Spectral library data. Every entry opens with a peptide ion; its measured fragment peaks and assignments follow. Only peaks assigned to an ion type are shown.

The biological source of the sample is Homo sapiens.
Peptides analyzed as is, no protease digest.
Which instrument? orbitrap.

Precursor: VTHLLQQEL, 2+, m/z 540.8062
110.071	41	immonium H
132.102	76	y1
173.128	11	a2
183.113	7	b2-H2O
201.123	8	b2
223.156	13	internal HL-CO
239.114	19	internal TH
240.098	19	internal QE-H2O
242.150	7	internal LQ
243.134	63	y2-H2O
251.151	19	internal HL
258.109	9	internal QE
320.172	23	b3-H2O
338.182	100	b3
346.708	11	b6++
352.198	21	internal THL
371.191	10	y3-H2O
423.271	22	a4
451.266	85	b4
465.282	17	internal THLL
491.270	9	y8++
499.252	7	y4-H2O
536.355	21	a5
564.350	62	b5
664.415	6	a6
692.410	24	b6
820.466	8	b7
Estimated probability: 99%